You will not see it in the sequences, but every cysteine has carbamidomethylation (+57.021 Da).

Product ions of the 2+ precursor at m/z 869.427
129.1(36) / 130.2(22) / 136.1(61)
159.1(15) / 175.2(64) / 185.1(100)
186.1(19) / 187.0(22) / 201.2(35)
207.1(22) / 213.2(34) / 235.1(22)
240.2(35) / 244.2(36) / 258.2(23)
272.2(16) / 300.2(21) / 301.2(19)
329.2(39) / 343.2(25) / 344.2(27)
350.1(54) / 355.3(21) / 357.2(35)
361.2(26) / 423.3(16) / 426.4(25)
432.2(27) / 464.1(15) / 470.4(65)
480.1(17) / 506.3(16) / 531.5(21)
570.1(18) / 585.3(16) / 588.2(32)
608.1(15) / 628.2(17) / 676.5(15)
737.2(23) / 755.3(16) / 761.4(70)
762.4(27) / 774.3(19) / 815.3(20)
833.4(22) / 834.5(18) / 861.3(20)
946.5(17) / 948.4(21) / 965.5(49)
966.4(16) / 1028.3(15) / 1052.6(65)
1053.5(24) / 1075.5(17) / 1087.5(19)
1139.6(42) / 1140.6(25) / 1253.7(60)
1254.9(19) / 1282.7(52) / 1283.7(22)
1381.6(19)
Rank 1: ISGVVTESPLQYCER
How sure: 0.99
Alternatives: nothing close
Elemental formula: C74H120N20O26S | Calculated mass: 1736.8403 Da | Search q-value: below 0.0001 | Observed mass: 1736.839 Da | Order not shown by the fragments: I1-S2, T6-E7, P9-L10, Q11-E14
Identified fragments:
129.1(36) none / 130.2(22) none / 136.1(61) imm(Y)
159.1(15) none / 175.2(64) y1 / 185.1(100) none
186.1(19) none / 187.0(22) none / 201.2(35) b2
207.1(22) none / 213.2(34) none / 235.1(22) none
240.2(35) b3-H2O / 244.2(36) none / 258.2(23) b3
272.2(16) none / 300.2(21) none / 301.2(19) none
329.2(39) none / 343.2(25) none / 344.2(27) none
350.1(54) none / 355.3(21) none / 357.2(35) b4
361.2(26) none / 423.3(16) none / 426.4(25) none
432.2(27) none / 464.1(15) none / 470.4(65) none
480.1(17) none / 506.3(16) none / 531.5(21) none
570.1(18) none / 585.3(16) none / 588.2(32) none
608.1(15) none / 628.2(17) none / 676.5(15) none
737.2(23) none / 755.3(16) y5 / 761.4(70) none
762.4(27) none / 774.3(19) none / 815.3(20) none
833.4(22) none / 834.5(18) none / 861.3(20) none
946.5(17) none / 948.4(21) none / 965.5(49) y7
966.4(16) y7 isotope / 1028.3(15) none / 1052.6(65) y8
1053.5(24) y8 isotope / 1075.5(17) none / 1087.5(19) none
1139.6(42) none / 1140.6(25) none / 1253.7(60) none
1254.9(19) none / 1282.7(52) y10 / 1283.7(22) y10 isotope
1381.6(19) y11

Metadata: Species: Mycolicibacterium smegmatis. Sample details: material: whole cells; medium: Middlebrook 7H9; time: mid-exponential phase (OD600 0.8); genotype: wild type. The enzyme used for digestion was trypsin. Measured on Orbitrap Fusion. Fragment m/z values are accurate only to about 0.5.